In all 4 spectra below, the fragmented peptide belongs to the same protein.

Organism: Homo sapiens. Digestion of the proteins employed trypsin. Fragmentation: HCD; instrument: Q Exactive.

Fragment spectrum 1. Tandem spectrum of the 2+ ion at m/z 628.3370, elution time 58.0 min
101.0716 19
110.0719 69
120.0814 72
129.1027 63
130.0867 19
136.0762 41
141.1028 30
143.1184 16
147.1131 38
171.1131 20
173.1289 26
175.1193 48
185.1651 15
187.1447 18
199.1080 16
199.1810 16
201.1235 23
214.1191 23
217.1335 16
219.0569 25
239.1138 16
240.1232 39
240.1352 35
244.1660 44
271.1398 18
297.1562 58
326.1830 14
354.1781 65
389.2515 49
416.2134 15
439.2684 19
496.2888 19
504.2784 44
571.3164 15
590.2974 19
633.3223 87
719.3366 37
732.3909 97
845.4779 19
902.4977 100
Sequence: [Gln->pyro-Glu]-QK[GG]GLVEDTLR 0.99
Assigned peaks:
101.0716 19 immonium Q
110.0719 69 n/a
120.0814 72 n/a
129.1027 63 n/a
130.0867 19 n/a
136.0762 41 n/a
141.1028 30 n/a
143.1184 16 n/a
147.1131 38 n/a
171.1131 20 n/a
173.1289 26 n/a
175.1193 48 y1
185.1651 15 n/a
187.1447 18 n/a
199.1080 16 n/a
199.1810 16 n/a
201.1235 23 n/a
214.1191 23 n/a
217.1335 16 n/a
219.0569 25 n/a
239.1138 16 n/a
240.1232 39 n/a
240.1352 35 n/a
244.1660 44 n/a
271.1398 18 n/a
297.1562 58 n/a
326.1830 14 a2
354.1781 65 b2
389.2515 49 y3
416.2134 15 n/a
439.2684 19 n/a
496.2888 19 n/a
504.2784 44 y4
571.3164 15 n/a
590.2974 19 n/a
633.3223 87 y5
719.3366 37 n/a
732.3909 97 y6
845.4779 19 y7
902.4977 100 y8

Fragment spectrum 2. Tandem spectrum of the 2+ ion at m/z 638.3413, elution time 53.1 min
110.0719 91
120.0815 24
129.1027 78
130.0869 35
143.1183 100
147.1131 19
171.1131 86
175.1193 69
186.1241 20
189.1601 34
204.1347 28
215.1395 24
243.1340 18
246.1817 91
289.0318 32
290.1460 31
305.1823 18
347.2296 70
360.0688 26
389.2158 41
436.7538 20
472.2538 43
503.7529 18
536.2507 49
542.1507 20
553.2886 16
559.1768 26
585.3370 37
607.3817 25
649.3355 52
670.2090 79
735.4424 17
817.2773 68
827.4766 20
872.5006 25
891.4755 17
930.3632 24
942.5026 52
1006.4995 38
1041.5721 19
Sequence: GLVDK[GG]IM[Oxidation]VDR 0.99
Assigned peaks:
110.0719 91 n/a
120.0815 24 n/a
129.1027 78 n/a
130.0869 35 n/a
143.1183 100 a2
147.1131 19 n/a
171.1131 86 b2
175.1193 69 y1
186.1241 20 n/a
189.1601 34 n/a
204.1347 28 n/a
215.1395 24 n/a
243.1340 18 n/a
246.1817 91 n/a
289.0318 32 n/a
290.1460 31 y2
305.1823 18 n/a
347.2296 70 n/a
360.0688 26 n/a
389.2158 41 y3
436.7538 20 n/a
472.2538 43 y4-CH4SO
503.7529 18 y7++
536.2507 49 y4
542.1507 20 n/a
553.2886 16 y8++
559.1768 26 n/a
585.3370 37 y5-CH4SO
607.3817 25 n/a
649.3355 52 y5
670.2090 79 n/a
735.4424 17 n/a
817.2773 68 n/a
827.4766 20 y6-CH4SO
872.5006 25 n/a
891.4755 17 y6
930.3632 24 n/a
942.5026 52 y7-CH4SO
1006.4995 38 y7
1041.5721 19 y8-CH4SO

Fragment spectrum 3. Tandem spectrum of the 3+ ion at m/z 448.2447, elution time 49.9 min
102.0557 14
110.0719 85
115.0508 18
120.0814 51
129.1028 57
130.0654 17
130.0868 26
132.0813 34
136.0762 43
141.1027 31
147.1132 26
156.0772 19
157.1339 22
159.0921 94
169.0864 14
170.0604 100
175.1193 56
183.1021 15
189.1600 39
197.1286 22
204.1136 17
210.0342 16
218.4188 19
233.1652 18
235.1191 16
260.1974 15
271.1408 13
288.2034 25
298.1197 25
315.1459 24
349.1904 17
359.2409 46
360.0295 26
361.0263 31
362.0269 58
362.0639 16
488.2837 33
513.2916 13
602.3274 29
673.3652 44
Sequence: WQLK[GG]ANEALR 0.99
Assigned peaks:
102.0557 14 immonium E
110.0719 85 n/a
115.0508 18 n/a
120.0814 51 n/a
129.1028 57 n/a
130.0654 17 n/a
130.0868 26 n/a
132.0813 34 n/a
136.0762 43 n/a
141.1027 31 n/a
147.1132 26 n/a
156.0772 19 n/a
157.1339 22 n/a
159.0921 94 immonium W
169.0864 14 n/a
170.0604 100 n/a
175.1193 56 y1
183.1021 15 n/a
189.1600 39 n/a
197.1286 22 n/a
204.1136 17 n/a
210.0342 16 n/a
218.4188 19 n/a
233.1652 18 n/a
235.1191 16 n/a
260.1974 15 n/a
271.1408 13 n/a
288.2034 25 y2
298.1197 25 b2-NH3
315.1459 24 b2
349.1904 17 n/a
359.2409 46 y3
360.0295 26 n/a
361.0263 31 n/a
362.0269 58 n/a
362.0639 16 n/a
488.2837 33 y4
513.2916 13 n/a
602.3274 29 y5
673.3652 44 y6

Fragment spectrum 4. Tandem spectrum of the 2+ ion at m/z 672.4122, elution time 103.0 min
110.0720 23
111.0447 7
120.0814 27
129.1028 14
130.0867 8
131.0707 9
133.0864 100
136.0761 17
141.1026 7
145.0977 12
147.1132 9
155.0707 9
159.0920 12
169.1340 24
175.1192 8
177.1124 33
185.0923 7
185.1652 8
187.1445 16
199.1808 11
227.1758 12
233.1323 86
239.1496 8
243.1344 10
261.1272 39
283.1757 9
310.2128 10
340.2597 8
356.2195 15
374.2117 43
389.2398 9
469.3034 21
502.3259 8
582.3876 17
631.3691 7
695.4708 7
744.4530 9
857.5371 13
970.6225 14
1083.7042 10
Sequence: M[Oxidation]IIIIIEIIEK 0.90
Assigned peaks:
110.0720 23 n/a
111.0447 7 n/a
120.0814 27 n/a
129.1028 14 y1-H2O
130.0867 8 y1-NH3
131.0707 9 n/a
133.0864 100 n/a
136.0761 17 n/a
141.1026 7 n/a
145.0977 12 n/a
147.1132 9 y1
155.0707 9 n/a
159.0920 12 n/a
169.1340 24 n/a
175.1192 8 n/a
177.1124 33 n/a
185.0923 7 n/a
185.1652 8 n/a
187.1445 16 n/a
199.1808 11 n/a
227.1758 12 n/a
233.1323 86 a2
239.1496 8 n/a
243.1344 10 n/a
261.1272 39 b2
283.1757 9 n/a
310.2128 10 b3-CH4SO
340.2597 8 internal-III
356.2195 15 internal-IIE
374.2117 43 b3
389.2398 9 y3
469.3034 21 internal-IIIE
502.3259 8 y4
582.3876 17 n/a
631.3691 7 y5
695.4708 7 n/a
744.4530 9 y6
857.5371 13 y7
970.6225 14 y8
1083.7042 10 y9

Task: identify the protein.
Plectin (PLEC, Q15149).